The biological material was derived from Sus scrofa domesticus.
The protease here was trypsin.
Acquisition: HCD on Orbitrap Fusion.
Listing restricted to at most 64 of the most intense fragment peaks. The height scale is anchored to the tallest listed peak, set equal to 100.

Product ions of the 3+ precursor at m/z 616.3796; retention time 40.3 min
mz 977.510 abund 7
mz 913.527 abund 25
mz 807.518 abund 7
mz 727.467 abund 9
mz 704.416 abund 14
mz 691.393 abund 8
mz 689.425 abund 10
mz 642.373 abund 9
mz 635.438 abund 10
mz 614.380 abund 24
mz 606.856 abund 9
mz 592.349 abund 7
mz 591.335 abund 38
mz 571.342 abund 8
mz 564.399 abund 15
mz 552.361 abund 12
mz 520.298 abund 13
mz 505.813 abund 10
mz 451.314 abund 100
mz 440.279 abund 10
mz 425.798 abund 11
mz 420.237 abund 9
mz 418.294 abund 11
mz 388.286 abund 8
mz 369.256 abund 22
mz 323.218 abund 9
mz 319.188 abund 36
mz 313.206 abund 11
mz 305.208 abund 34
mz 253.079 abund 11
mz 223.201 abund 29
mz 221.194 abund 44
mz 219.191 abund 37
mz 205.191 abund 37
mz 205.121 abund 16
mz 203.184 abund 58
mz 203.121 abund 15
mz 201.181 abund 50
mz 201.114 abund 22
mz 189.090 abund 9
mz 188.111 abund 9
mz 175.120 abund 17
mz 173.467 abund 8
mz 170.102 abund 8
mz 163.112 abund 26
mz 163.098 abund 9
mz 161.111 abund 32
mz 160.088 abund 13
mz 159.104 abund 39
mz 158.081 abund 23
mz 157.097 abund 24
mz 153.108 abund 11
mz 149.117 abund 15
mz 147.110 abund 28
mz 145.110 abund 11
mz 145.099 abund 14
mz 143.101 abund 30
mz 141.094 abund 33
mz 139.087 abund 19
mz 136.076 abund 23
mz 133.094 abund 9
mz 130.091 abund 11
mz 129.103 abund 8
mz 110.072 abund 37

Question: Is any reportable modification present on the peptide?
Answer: Affirmative: an iTRAQ 8-plex tag on the N-terminus, an iTRAQ 8-plex tag on K1, carbamidomethylation on C3 and an iTRAQ 8-plex tag on K8.

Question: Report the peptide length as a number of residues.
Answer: Residue count: 8.

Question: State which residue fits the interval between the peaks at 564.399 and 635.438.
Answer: Taking the difference yields 71.039, in agreement with alanine (A), residue mass 71.037.

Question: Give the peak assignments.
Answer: [(451.31, "y(1)"), (564.40, "y(2)"), (635.44, "y(3)"), (369.26, "b(1)++"), (425.80, "b(2)++"), (505.81, "b(3)++"), (571.34, "b(4)++"), (606.86, "b(5)++"), (642.37, "b(6)++")]

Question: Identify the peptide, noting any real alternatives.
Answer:
1. (+304.21)-K(+304.21)LC(+57.02)MAALK(+304.21) [almost certain, 99%]

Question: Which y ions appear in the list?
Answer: y1, y2 and y3.

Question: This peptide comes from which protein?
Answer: Vitamin D-binding protein (GC, Q3MHN5, Bos taurus), residues 120 to 127; number of other genes with the same peptide: 1.

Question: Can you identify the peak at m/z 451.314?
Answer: The m/z 451.314 peak is y(1), meaning the last residue (K), charge 1+.

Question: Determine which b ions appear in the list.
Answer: b1, b2, b3, b4, b5 and b6.